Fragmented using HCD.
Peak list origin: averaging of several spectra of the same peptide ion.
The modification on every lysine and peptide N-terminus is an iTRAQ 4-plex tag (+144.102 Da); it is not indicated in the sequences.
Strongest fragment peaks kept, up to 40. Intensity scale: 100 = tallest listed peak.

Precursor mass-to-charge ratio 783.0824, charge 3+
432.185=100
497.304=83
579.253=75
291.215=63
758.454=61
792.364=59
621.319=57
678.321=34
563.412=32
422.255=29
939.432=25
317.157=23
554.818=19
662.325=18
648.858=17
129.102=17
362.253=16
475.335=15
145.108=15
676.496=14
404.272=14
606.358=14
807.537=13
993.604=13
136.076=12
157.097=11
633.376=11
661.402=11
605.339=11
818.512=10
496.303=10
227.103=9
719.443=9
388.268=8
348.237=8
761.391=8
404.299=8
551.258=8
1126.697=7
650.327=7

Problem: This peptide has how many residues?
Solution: Length: 17 residues.

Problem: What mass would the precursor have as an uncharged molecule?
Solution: A neutral mass of 2346.225 Da follows from (m/z − 1.00728) × 3.

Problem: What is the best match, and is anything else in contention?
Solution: GDDFVNFLSTNGEMLKK
Estimated probability: 99%

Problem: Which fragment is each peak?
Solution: {"b3": 432.185, "y6 2+": 497.304, "b4": 579.253, "y1": 291.215, "b6": 792.364, "b5": 678.321, "y2": 563.412, "b7": 939.432, "b2": 317.157, "tag ion": 145.108, "y3": 676.496, "y4 2+": 404.272, "y4": 807.537, "y6": 993.604, "a4": 551.258, "a5": 650.327}